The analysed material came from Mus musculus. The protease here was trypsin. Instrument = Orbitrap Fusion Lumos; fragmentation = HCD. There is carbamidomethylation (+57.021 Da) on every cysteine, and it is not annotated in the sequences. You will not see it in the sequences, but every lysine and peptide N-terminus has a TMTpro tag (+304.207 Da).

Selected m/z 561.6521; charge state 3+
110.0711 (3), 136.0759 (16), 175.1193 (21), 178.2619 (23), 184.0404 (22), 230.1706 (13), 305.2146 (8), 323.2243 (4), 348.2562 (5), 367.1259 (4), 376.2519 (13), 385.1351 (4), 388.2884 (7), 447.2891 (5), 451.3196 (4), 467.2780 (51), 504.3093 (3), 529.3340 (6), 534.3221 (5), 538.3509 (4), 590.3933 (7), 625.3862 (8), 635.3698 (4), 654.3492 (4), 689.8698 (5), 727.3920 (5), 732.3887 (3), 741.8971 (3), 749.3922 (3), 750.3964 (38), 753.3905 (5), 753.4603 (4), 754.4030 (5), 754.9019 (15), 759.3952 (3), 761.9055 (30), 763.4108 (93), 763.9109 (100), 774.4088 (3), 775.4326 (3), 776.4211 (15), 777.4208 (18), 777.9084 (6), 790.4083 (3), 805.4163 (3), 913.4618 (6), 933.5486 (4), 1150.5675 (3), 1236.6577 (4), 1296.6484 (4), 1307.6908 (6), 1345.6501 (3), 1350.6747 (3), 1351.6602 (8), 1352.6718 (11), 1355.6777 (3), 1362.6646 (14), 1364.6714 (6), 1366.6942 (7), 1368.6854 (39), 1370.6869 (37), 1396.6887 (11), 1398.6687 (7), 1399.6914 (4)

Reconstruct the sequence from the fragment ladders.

The 3+ precursor ion, m/z 561.6521, has neutral mass 1681.934 Da.

y series, reading in from the C-terminus, initial value water plus a proton (19.018):
y1 175.1193: +156.1015 = R
y(n) 933.5486: +758.4293 = a gap, not read here
y(n) 1236.6577: +303.1091 = a gap, not read here
y(n) 1307.6908: +71.0331 = A
Step from the final y ion to the whole peptide (MH+): 375.25 = A with the terminal +304.21

b ladder from the N-terminus, baseline proton = 1.007:
b1 376.2519: +375.2446 = A with the terminal +304.21
b2 447.2891: +71.0372 = A
b3 534.3221: +87.0330 = S
b4 635.3698: +101.0477 = T
b5 750.3964: +115.0266 = D
b6 913.4618: +163.0654 = Y
End of the b ladder to MH+ - H2O: 751.47 = a gap, not read here

The complement of y 175.1193 lies 595.37 from b 913.4618: perhaps K(+304.21) + Y (order unknown)

Together the steps give AASTDY{595.37}R, with each open stretch written as its mass.

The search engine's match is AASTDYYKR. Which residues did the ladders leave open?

YK[TMTpro] weighs 595.365, for the gap of 595.37.
The whole peptide comes to 1681.928 Da, against 1681.934 measured.

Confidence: secure, 99%
Interpreted peaks: 136.0759 -> Imm-Y, 175.1193 -> y1, 305.2146 -> cleaved tag, 348.2562 -> a1, 376.2519 -> b1, 447.2891 -> b2, 467.2780 -> y4++, 534.3221 -> b3, 590.3933 -> y2-NH3, 635.3698 -> b4, 654.3492 -> y8++, 732.3887 -> b5-H2O, 750.3964 -> b5, 753.4603 -> y3-NH3, 913.4618 -> b6, 933.5486 -> y4, 1236.6577 -> y7, 1307.6908 -> y8